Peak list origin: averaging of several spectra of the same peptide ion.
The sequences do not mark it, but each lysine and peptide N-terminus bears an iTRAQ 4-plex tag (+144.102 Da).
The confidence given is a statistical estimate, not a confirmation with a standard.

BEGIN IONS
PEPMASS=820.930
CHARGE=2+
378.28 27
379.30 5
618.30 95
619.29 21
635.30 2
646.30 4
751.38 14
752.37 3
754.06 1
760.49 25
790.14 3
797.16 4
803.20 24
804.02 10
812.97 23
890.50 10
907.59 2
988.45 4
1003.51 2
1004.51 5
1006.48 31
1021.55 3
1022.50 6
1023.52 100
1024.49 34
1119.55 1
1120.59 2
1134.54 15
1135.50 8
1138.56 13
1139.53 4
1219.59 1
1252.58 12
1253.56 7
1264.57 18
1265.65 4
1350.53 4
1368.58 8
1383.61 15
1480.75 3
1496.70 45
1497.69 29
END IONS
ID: IMNDKDEESK (99%)
Matched intensity: 63%
Bond coverage: 8 of 9
Matched peaks: 1023.52 is y(6), 618.30 is b(4), 1024.49 is y(6) 13C, 1006.48 is y(6)-NH3, 378.28 is y(2), 1134.54 is b(7), 1383.61 is y(9), 751.38 is y(5), 1138.56 is y(7), 1252.58 is y(8), 890.50 is b(5), 1135.50 is b(7) 13C, 1253.56 is y(8) 13C, 379.30 is y(2) 13C, 1350.53 is b(9), 988.45 is b(6)-NH3, 1139.53 is y(7) 13C, 752.37 is y(5) 13C, 1120.59 is y(7)-H2O

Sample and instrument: The sample analysed here came from Arabidopsis thaliana. Note that fragmentation was by CID. Low-resolution MS/MS; allow 0.5 m/z on fragment masses.